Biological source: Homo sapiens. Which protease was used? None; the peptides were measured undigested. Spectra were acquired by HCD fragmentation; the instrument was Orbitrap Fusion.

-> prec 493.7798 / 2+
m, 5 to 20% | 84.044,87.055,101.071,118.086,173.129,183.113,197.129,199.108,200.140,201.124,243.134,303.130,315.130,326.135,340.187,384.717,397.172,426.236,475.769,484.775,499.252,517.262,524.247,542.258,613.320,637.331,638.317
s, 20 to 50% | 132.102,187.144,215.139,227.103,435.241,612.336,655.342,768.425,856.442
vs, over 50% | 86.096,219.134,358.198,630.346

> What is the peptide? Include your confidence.
QVDAQLLTV (confidence 0.99)

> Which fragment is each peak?
- Imm-L/I, 86.096
- y2, 219.134
- b7, 768.425
- b6, 655.342
- y1, 118.086
- a1, 101.071
- precursor-H2O^2, 484.775
- b5, 542.258
- Imm-Q-NH3, 84.044
- y2-H2O, 201.124
- b5-H2O, 524.247
- int DAQ, 315.130
- b3-NH3, 326.135
- a2, 200.140
- b6-NH3, 638.317
- b4-NH3, 397.172
- b6-H2O, 637.331
Likely interfering peptide: TLTSNIPEI (2+, m/z 494.27): y1 132.102, b2 215.139, y3 358.198, b5 517.262, b6 630.346, b8 856.442